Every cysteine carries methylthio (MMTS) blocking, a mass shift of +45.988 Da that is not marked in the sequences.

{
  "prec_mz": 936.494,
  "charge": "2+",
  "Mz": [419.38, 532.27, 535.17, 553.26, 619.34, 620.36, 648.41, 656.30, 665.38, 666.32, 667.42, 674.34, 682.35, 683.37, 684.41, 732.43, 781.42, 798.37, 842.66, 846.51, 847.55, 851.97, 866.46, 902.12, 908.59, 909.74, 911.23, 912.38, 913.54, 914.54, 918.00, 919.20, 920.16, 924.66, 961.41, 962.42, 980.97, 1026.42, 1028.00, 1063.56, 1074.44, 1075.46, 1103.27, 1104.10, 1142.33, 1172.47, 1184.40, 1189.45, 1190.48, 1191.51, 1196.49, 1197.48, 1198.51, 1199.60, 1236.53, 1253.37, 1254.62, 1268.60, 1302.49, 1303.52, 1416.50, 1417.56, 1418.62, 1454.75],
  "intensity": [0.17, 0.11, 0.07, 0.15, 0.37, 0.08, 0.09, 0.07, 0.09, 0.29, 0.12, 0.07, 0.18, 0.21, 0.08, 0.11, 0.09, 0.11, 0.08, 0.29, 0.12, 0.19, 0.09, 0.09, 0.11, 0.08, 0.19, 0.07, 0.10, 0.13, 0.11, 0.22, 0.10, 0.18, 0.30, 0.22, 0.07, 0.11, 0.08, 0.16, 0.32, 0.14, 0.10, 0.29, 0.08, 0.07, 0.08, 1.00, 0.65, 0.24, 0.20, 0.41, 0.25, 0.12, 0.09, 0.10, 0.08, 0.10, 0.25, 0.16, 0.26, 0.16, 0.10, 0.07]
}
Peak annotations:
- y5, 532.27
- y6 +S, 619.34
- y7 +L, 732.43
- y8 +N, 846.51
- y9 +D, 961.41
- y10 +L, 1074.44
- y11 +D, 1189.45
- y12 +I, 1302.49
- y13 +N, 1416.50
- b7, 683.37
- b8 +D, 798.37
- b9 +L, 911.23
- b10 +D, 1026.42
- b12 +NL, 1253.37
- y11-NH3, 1172.47
- b6-NH3, 553.26
- b7-H2O, 665.38
- b7-NH3, 666.32
- b8-NH3, 781.42
- b12-NH3, 1236.53
- y6 13C, 620.36
- b7-NH3 13C, 667.42
- b7 13C, 684.41
- y8 13C, 847.55
- b9 13C, 912.38
- y9 13C, 962.42
- y10 13C, 1075.46
- y11 13C, 1190.48
- y12 13C, 1303.52
- y13 13C, 1417.56
Sequence: GLGDLNIDLDNLSLSNAK, fairly high
Modified residues: none
Share of listed intensity explained: 58%
Backbone bonds with an ion: 9 of 17
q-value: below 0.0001
Taxon: Bemisia tabaci
Observed mass: 1870.973 Da
Order taken from the database: G1-L5, L14-K18

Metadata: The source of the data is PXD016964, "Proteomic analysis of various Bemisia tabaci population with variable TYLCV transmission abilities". Sampled organism(s): Bemisia tabaci. Whole-body proteomes of nine laboratory-reared whitefly populations from two cryptic species (MEAM1 and MED) differing in their ability to transmit Tomato yellow leaf curl virus were compared. The aim was to find insect and bacterial symbiont proteins associated with efficient virus transmission, with three biological and three technical replicates per population. The digest was prepared with trypsin. The spectra were recorded on LTQ Orbitrap Velos. Fragments were measured at unit resolution, so match them within 0.5 m/z.